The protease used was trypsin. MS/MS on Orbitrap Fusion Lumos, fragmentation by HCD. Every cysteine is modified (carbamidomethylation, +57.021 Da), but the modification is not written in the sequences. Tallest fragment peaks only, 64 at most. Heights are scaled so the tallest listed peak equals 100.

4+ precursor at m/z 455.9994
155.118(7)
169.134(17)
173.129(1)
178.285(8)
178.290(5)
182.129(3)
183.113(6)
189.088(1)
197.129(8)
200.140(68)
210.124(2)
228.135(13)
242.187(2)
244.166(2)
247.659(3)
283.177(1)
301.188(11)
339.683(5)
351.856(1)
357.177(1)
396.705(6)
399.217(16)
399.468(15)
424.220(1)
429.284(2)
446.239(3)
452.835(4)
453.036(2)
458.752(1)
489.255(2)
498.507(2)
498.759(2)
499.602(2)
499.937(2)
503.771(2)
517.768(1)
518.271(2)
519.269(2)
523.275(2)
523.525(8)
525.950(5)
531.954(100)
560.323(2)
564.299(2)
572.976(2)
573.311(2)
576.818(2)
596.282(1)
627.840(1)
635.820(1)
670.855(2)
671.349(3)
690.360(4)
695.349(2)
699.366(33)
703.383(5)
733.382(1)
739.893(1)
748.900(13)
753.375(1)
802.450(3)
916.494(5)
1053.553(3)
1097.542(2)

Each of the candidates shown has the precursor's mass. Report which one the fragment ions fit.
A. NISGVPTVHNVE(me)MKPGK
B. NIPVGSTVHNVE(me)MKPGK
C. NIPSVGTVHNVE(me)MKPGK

Choice B (NIPVGSTVHNVE(me)MKPGK).

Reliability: 90%
Peak identities: {"169.13": "internal PV-CO", "189.09": "internal ST", "197.13": "internal PV", "200.14": "a2", "210.12": "b2-H2O", "228.14": "b2", "283.18": "y3-H2O", "301.19": "y3", "351.86": "y9+++", "357.18": "internal NVE(me)", "399.22": "y15++++", "399.47": "y15++++ 13C", "429.28": "y4", "458.75": "y8++", "499.60": "y14+++", "499.94": "y14+++ 13C", "518.27": "y9-H2O++", "531.95": "y15+++", "560.32": "y5", "576.82": "y10++", "670.86": "y12++", "690.36": "y13-H2O++", "699.37": "y13++", "703.38": "y6", "739.89": "y14-H2O++", "748.90": "y14++", "802.45": "y7", "916.49": "y8", "1053.55": "y9"}